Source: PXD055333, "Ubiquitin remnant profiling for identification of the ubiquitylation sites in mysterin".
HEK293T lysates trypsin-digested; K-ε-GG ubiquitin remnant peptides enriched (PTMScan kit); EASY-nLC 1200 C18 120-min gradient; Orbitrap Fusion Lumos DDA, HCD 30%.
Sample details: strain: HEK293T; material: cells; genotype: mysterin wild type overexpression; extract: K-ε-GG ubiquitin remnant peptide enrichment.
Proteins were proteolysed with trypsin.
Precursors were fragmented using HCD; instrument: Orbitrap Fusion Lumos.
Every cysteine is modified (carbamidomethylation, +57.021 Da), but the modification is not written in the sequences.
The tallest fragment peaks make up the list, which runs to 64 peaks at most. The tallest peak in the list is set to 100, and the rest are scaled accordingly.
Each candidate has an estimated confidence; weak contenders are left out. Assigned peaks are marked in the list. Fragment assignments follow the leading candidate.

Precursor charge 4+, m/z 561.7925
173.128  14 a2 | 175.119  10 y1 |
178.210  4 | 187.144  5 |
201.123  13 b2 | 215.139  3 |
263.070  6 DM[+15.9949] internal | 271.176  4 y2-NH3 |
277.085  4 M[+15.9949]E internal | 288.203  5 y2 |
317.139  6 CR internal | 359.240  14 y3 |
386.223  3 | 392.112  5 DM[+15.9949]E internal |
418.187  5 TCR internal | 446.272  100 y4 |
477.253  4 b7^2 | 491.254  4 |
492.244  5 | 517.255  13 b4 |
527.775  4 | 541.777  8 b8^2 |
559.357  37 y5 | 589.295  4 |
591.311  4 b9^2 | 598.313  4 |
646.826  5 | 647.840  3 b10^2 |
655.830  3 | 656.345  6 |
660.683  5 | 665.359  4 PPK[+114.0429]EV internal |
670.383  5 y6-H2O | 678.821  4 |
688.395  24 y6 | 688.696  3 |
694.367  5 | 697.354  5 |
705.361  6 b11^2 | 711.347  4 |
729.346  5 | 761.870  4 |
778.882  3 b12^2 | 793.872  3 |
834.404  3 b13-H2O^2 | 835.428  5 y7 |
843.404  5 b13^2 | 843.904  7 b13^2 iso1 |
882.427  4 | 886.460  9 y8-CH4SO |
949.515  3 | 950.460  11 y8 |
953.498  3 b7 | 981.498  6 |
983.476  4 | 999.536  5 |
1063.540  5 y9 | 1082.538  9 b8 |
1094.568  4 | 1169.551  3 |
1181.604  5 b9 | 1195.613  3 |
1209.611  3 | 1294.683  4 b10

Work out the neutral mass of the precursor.
Mass (neutral) 2243.141 Da, computed as (m/z − 1.00728) × 4.

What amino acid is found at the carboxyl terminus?
Arginine (R).

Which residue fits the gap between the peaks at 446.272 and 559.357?
Gap 113.085: leucine or isoleucine (L/I), residue mass 113.084.

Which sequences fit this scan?
VTCRPPK[+114.0429]EVIDM[+15.9949]ELSALR - 0.99